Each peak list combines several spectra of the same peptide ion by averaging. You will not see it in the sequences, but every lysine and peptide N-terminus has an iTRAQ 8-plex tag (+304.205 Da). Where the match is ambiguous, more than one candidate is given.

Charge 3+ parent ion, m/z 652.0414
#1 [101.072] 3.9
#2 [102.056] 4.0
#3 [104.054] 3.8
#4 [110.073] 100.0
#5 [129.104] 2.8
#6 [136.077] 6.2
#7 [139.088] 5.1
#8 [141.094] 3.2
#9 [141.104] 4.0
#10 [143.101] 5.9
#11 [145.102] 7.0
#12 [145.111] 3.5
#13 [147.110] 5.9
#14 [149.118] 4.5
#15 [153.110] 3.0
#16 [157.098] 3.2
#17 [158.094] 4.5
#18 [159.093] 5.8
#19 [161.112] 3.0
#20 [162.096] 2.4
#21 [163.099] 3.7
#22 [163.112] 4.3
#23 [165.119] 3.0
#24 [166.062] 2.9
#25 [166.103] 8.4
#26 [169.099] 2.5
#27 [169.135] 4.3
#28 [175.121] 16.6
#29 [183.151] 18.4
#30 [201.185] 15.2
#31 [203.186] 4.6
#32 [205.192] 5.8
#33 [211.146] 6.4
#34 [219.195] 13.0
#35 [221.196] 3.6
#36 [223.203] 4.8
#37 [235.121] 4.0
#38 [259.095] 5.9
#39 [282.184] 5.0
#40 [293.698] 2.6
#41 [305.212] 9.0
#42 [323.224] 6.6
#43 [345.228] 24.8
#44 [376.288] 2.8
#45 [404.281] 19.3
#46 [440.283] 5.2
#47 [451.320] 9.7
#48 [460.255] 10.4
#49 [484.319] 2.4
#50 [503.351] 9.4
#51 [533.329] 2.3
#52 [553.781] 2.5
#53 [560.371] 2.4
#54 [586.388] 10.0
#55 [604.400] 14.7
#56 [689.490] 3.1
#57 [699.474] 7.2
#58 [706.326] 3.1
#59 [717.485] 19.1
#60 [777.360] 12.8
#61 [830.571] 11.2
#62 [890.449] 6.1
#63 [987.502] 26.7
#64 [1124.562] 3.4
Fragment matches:
ion	m/z
immonium M	104.054
immonium H	110.073
y1-NH3	158.094
y1	175.121
internal PI-CO	183.151
internal PI	211.146
internal HP	235.121
internal PIA	282.184
tag ion	305.212
y3	345.228
a1	376.288
b1	404.281
y4	460.255
b6^2+	484.319
b2	503.351
y10-H2O^2+	553.781
b3-H2O	586.388
b3	604.400
a4	689.490
b4-H2O	699.474
y6	706.326
b4	717.485
y7	777.360
b5	830.571
y8	890.449
y9	987.502
y10	1124.562
Likeliest peptide: VVTLIHPIAMDDGLR
Certainty: 99%
Mods: only the fixed ones; Formula: C80[13C]7H148N23[15N]O24S; Calculated mass: 1953.1024 Da; Intensity explained: 66%; Bond coverage: 12 of 14; Residues whose order the peaks leave open: M10-D11, G13-L14

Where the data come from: Origin (species): Escherichia coli. Note that fragmentation was by HCD.